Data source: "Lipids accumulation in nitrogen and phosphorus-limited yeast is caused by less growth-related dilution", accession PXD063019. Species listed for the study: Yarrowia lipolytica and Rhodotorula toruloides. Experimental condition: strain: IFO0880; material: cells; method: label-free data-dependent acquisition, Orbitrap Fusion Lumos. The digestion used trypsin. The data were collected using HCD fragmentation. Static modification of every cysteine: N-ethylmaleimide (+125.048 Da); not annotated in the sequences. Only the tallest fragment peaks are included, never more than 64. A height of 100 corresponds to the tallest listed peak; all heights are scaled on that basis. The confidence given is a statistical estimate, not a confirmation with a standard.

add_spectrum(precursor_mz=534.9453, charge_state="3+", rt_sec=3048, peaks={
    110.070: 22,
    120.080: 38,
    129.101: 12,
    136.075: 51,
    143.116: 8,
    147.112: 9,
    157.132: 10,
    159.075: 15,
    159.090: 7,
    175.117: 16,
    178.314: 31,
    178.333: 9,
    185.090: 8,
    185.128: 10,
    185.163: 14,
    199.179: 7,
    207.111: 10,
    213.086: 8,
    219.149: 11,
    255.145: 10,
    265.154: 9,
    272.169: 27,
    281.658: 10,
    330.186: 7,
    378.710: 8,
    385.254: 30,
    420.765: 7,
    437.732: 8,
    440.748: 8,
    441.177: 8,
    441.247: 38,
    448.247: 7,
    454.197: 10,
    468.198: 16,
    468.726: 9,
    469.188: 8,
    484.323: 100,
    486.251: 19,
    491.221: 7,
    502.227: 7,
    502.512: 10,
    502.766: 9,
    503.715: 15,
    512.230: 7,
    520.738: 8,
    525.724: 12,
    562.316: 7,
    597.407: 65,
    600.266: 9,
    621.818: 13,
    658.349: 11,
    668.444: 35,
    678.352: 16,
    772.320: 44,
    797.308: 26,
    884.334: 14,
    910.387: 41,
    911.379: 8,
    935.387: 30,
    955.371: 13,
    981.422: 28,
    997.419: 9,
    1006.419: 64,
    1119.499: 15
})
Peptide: GREQEGDYAIVIPR
Probability: 99%
Theoretical neutral mass: 1601.8162 Da | Precursor mass error: -1.3 ppm | Protein's organism: Rhodotorula toruloides | Order not shown by the fragments: G1-E5, G6-D7
Peak annotations:
m/z 136.075: imm Y
m/z 157.132: AI-CO internal
m/z 175.117: y_1
m/z 185.128: AI internal
m/z 255.145: y_2-NH3
m/z 272.169: y_2
m/z 385.254: y_3
m/z 454.197: b_4-NH3
m/z 468.198: b_8^2
m/z 484.323: y_4
m/z 503.715: b_9^2
m/z 597.407: y_5
m/z 600.266: b_5
m/z 621.818: y_11-H2O^2
m/z 668.444: y_6
m/z 772.320: b_7
m/z 935.387: b_8
m/z 1006.419: b_9
m/z 1119.499: b_10